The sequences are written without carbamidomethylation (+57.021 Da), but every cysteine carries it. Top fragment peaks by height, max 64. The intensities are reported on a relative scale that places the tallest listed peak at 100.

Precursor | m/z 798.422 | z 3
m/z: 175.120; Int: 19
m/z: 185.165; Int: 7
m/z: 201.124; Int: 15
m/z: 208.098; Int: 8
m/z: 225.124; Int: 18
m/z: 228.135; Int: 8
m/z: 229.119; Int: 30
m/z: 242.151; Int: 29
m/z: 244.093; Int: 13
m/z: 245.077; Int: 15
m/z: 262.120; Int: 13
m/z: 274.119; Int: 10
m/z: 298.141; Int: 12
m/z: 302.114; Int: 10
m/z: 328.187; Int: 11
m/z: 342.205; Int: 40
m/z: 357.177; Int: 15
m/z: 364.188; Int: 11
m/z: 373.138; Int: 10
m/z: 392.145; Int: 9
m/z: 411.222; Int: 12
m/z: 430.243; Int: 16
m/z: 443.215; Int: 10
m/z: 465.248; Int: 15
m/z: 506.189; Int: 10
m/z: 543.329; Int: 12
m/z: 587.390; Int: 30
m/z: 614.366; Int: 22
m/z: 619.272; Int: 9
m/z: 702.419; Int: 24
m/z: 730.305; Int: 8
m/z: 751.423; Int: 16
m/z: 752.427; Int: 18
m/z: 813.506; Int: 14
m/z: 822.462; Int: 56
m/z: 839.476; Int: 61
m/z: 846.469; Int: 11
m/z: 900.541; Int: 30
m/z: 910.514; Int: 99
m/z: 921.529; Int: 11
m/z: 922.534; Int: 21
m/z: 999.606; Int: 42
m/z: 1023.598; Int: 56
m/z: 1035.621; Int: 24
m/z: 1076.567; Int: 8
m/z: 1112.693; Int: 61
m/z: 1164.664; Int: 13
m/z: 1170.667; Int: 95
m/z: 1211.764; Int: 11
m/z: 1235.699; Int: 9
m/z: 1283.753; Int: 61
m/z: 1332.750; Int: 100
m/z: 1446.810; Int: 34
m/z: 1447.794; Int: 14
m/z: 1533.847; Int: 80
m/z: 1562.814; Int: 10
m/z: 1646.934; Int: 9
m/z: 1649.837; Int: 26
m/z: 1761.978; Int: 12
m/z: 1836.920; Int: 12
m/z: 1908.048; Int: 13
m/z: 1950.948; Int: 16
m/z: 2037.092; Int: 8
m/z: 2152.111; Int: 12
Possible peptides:
#1 LQDEFNLSYLFIAHDLSIVR (99%)
Intensity explained: 53%; Bond coverage: 14 of 19; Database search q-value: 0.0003; Protein: Oligopeptide transport ATP-binding protein OppF (oppF4, A0ABY3YZW4); Residues: 211-230; Neutral mass: 2392.244 Da
Matched peaks:
175.120	y1+
201.124	LS internal
225.124	b2-NH3+
228.135	NL internal
229.119	DL internal
242.151	b2+
244.093	QD internal
245.077	DE internal
262.120	FN internal
357.177	b3+
364.188	LSY internal
373.138	QDE internal
392.145	DEF internal
506.189	DEFN internal
587.390	y5+
702.419	y6+
730.305	b6-NH3+
839.476	y7+
910.514	y8+
1023.598	y9+
1076.567	y18++
1170.667	y10+
1283.753	y11+
1446.810	y12+
1533.847	y13+
1646.934	y14+
1908.048	y16+
2037.092	y17+
2152.111	y18+

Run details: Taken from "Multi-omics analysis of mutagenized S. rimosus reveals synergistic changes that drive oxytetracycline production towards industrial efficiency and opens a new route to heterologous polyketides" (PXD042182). Biological source: Streptomyces rimosus subsp. rimosus. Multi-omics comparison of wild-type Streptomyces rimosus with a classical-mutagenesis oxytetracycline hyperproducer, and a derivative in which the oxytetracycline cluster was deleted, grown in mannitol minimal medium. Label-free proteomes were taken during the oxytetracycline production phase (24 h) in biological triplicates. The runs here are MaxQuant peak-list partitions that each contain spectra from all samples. Recorded for this sample: material: cells. The proteins were cleaved with trypsin. Data were collected on Q Exactive HF. The peak lists were processed by MaxQuant, which moves fragments of known charge to their 1+ m/z.